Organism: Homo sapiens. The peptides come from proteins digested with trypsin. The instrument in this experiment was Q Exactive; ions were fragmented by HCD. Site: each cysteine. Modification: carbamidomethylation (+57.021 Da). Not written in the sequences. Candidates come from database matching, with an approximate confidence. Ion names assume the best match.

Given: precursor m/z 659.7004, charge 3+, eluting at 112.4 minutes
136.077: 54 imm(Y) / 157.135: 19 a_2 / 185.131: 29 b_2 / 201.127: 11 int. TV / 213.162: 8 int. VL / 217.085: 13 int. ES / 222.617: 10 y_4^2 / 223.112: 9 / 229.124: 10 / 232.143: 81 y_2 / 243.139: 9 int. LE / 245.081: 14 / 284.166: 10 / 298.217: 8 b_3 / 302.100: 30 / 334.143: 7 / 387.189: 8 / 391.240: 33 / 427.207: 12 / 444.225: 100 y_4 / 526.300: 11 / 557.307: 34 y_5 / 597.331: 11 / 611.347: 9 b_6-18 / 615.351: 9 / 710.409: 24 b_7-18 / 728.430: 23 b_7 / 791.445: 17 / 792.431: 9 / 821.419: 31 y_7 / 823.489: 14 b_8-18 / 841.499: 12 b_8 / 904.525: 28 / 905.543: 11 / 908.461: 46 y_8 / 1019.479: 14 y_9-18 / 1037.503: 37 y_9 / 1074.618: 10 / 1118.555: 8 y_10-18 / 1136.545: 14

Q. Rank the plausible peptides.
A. LALETTVLVESYTLPDGR
Certainty: near certain
Could also be: -

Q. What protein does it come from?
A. Actin-related protein 2 (ACTR2, P61160), residues 233 to 250.

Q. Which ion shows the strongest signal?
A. The peak at m/z 444.225 comes from y_4, that is, the last 4 residues (PDGR), charge 1+.